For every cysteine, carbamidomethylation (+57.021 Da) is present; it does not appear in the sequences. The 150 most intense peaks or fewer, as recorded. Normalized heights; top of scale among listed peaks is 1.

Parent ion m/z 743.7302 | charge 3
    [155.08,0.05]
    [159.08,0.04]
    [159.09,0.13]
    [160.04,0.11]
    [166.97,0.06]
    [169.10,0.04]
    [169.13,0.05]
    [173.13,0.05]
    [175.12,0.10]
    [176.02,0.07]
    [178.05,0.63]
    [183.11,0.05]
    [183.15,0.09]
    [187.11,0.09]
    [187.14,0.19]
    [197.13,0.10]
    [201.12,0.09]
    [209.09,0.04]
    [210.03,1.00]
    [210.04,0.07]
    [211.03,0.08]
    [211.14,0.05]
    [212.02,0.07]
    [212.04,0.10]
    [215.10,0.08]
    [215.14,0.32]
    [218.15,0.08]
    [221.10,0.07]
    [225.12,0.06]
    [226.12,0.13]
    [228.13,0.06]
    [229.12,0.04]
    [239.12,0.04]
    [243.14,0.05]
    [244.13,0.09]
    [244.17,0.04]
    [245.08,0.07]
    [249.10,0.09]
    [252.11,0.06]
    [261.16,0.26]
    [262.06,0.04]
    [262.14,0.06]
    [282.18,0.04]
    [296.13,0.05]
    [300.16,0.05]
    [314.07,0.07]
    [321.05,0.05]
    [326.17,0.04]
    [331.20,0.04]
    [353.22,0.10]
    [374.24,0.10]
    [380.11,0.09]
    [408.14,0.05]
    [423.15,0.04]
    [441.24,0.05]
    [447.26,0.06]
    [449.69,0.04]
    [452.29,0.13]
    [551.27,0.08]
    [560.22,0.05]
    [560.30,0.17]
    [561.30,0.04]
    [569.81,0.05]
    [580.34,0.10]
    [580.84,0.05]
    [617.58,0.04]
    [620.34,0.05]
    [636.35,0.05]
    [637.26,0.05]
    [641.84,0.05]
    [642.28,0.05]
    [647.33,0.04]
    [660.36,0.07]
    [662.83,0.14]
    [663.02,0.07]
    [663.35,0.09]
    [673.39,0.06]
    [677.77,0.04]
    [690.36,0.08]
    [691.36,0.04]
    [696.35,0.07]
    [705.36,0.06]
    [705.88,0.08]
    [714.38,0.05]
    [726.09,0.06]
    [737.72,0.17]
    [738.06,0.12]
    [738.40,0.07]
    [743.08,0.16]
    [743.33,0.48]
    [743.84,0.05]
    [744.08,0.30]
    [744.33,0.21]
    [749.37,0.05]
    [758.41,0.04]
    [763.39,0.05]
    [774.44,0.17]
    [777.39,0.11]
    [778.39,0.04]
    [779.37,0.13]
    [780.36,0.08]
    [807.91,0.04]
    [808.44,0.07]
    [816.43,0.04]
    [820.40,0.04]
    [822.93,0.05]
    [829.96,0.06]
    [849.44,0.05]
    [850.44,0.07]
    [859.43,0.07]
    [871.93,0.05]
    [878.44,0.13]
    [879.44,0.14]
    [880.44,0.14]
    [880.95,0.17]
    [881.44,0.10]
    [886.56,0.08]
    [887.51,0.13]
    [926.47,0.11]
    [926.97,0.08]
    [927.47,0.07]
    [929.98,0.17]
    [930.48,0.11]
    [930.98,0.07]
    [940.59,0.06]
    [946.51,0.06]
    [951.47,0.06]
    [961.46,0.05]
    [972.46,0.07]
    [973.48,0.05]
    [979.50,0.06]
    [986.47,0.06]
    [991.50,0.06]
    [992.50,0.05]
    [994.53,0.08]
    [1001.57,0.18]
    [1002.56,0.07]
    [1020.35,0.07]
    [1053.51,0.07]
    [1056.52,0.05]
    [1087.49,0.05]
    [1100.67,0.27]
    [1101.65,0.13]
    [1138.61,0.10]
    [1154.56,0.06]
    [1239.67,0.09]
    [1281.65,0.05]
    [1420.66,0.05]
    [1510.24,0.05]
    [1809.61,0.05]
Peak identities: 261.16 -> y2 +NK, 374.24 -> y3 +I, 560.30 -> y5 +GE, 673.39 -> y6 +L, 774.44 -> y7 +T, 887.51 -> y8 +L, 1001.57 -> y9 +N, 1138.61 -> y10 +H, 569.81 -> y10^2+, 1239.67 -> y11 +T, 620.34 -> y11^2+, 758.41 -> y13^2+ +YI, 822.93 -> y14^2+ +E, 929.98 -> y16^2+ +VD, 663.02 -> y17^3+ +K, 243.14 -> b2 +EI, 244.13 -> y2-NH3, 871.93 -> y15-NH3^2+, 225.12 -> b2-H2O, 353.22 -> b3-H2O, 452.29 -> b4-H2O, 696.35 -> b6-H2O, 859.43 -> b7-H2O, 973.48 -> b8-NH3, 662.83 -> b11-H2O^2+, 215.14 -> a2, 737.72 -> prec-H2O^3+, 300.16 -> int(LGE), 408.14 -> int(DEY), 561.30 -> y5 M+1, 738.06 -> prec-H2O^3+ M+1, 738.40 -> prec-H2O^3+ M+2, 1002.56 -> y9 M+1
What it could be:
#1 EIKVDEYITHNLTLGEINK (near certain, 99%)
Modifications: none
Formula: C99H161N25O33
Monoisotopic mass: 2228.1689 Da
Mass error: -0.0 ppm
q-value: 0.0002

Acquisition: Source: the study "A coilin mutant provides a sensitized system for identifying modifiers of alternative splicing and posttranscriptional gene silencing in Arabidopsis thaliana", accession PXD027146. Organism of origin: Arabidopsis thaliana. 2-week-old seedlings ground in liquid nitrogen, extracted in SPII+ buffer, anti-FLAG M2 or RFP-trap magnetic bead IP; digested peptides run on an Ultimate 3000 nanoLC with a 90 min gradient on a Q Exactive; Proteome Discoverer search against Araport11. Recorded for this sample: strain: Col-0; material: seedlings; time: 2 weeks old. Proteolysis was carried out with trypsin. Spectra were acquired by HCD fragmentation; the instrument was Q Exactive.